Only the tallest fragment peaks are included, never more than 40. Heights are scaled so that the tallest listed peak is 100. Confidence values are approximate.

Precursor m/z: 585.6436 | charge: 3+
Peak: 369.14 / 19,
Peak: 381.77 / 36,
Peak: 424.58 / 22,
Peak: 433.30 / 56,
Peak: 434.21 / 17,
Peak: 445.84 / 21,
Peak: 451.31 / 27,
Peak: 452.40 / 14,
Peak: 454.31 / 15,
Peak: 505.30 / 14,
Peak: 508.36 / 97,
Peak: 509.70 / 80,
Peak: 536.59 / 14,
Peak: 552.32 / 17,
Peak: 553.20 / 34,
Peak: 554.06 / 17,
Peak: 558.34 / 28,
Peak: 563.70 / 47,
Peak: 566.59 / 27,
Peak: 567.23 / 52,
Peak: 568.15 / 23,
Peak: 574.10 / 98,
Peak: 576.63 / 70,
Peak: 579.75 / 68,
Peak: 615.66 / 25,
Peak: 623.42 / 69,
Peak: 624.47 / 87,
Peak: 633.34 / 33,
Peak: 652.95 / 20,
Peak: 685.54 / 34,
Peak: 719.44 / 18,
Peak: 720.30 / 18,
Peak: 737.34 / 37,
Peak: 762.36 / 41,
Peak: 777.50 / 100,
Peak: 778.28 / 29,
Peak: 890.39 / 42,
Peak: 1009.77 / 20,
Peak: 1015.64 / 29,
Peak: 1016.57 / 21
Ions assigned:
mz,ion
451.31,y1 +K(+304.21)
508.36,y2 +G
623.42,y3 +D
737.34,y4 +N
505.30,b2 +(+304.21)-EA
633.34,b3 +Q
762.36,b4 +E
890.39,b5 +Q
445.84,b5^2+
509.70,b6^2+ +Q
567.23,b7^2+ +N
624.47,b8^2+ +D
719.44,y4-H2O
720.30,y4-NH3
433.30,y5^2+ or y1-H2O
579.75,parent-H2O^3+
Proposed peptide: (+304.21)-EAQEQQNDGK(+304.21) (0.99)
Molecular formula: C60[13C]14H121N17[15N]4O27
Calculated mass: 1753.9092 Da
Precursor error: -0.1 ppm
Cleavages seen: 8 of 9
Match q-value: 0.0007
Protein: Roundabout homolog 1 (ROBO1, Q9Y6N7)
Species: Homo sapiens
Precursor neutral mass: 1753.909 Da
Residues the ladder does not order: E1-A2

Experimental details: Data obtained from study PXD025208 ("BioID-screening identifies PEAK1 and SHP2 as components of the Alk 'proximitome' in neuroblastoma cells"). Species: Homo sapiens. The study used BioID proximity labelling to identify proteins near the receptor tyrosine kinase ALK in neuroblastoma cells. Cells expressing inducible ALK-BirA* fusions were stimulated with ALKAL ligands with or without the ALK inhibitor lorlatinib. Biotinylated proteins were pulled down and quantified by TMT multiplexing. Sample conditions: strain: neuroblastoma cell line expressing inducible ALK-BirA*; material: cells; extract: streptavidin pull-down of biotinylated proteins. The sample was digested using trypsin. For these measurements the instrument was Orbitrap Fusion Lumos and fragmentation was done by CID. Fragment m/z values are accurate only to about 0.5.